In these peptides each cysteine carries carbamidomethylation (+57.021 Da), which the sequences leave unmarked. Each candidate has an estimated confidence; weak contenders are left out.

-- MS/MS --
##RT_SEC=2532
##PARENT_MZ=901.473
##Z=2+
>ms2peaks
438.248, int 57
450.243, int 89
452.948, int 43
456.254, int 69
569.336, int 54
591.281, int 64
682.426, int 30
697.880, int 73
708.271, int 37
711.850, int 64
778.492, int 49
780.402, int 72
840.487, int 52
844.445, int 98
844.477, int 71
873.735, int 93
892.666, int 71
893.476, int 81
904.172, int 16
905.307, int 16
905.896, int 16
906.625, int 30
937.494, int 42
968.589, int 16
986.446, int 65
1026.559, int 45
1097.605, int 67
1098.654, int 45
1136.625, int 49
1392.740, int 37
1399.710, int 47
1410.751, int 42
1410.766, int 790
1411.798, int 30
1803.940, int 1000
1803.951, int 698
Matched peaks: 1410.766 (y13) | 456.254 (y4) | 438.248 (y4-H2O) | 569.336 (y5) | 840.487 (y8) | 1399.710 (b13-H2O) | 1392.740 (y13-H2O) | 682.426 (y6) | 968.589 (y9)
Proposed sequence: DYIPESEKASIIAHTK [good]
Modified residues: none
Monoisotopic mass: 1800.9258 Da
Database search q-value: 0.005
Neutral mass: 1800.931 Da
Specificity: one end was not made by the enzyme

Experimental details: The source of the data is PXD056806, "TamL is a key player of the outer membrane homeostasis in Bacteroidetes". organism=Flavobacterium johnsoniae. Sample details: medium: CYE medium. Cleavage enzyme: trypsin. Note that the instrument was timsTOF Pro.